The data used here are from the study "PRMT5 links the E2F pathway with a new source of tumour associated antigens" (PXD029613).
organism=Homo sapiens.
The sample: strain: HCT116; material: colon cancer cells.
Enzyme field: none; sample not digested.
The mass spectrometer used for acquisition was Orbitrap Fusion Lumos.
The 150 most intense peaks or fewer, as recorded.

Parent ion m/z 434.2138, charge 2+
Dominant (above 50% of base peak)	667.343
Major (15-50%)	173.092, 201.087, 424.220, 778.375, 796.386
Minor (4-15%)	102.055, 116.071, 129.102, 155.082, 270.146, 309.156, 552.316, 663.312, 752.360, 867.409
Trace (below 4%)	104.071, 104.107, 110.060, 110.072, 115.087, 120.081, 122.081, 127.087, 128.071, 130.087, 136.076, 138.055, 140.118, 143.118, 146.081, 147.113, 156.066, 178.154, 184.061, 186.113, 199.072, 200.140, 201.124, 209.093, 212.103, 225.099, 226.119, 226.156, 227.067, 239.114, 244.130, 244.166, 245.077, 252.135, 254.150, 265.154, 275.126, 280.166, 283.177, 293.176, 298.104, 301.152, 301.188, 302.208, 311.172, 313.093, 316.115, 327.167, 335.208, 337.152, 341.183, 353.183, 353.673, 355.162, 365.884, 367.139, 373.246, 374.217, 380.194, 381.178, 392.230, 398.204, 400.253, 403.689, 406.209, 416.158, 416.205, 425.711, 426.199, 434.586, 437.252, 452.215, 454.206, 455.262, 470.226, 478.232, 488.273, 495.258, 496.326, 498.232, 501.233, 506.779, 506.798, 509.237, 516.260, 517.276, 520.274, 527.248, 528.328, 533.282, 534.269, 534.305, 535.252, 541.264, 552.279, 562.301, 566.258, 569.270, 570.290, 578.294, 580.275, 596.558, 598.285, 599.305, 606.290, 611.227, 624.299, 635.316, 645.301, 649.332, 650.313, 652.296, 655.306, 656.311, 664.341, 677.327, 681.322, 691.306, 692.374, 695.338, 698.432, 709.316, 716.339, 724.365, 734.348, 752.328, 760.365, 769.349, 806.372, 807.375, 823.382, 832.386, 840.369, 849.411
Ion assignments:
116.071  y1 +P
173.092  y2 +G
270.146  y3 +P
327.167  y4 +G
424.220  y5 +P
552.316  y6 +K
667.343  y7 +D
796.386  y8 +E
201.087  b2 +AE
316.115  b3 +D
541.264  b5 +KP
598.285  b6 +G
695.338  b7 +P
752.360  b8 +G
155.082  y2-H2O
252.135  y3-H2O
309.156  y4-H2O
649.332  y7-H2O
650.313  y7-NH3
778.375  y8-H2O
298.104  b3-H2O
426.199  b4-H2O
580.275  b6-H2O
677.327  b7-H2O
734.348  b8-H2O
570.290  a6
724.365  a8
212.103  int GPG
226.156  int KP
227.067  int ED-H2O
244.130  int DK
245.077  int ED
283.177  int KPG
341.183  int DKP
398.204  int DKPG
470.226  int EDKP
102.055  imm E
Match: AEDKPGPGP
Conf.: 0.99
Mods: none; Calculated monoisotopic mass: 866.4134 Da; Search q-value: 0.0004; Order not shown by the fragments: none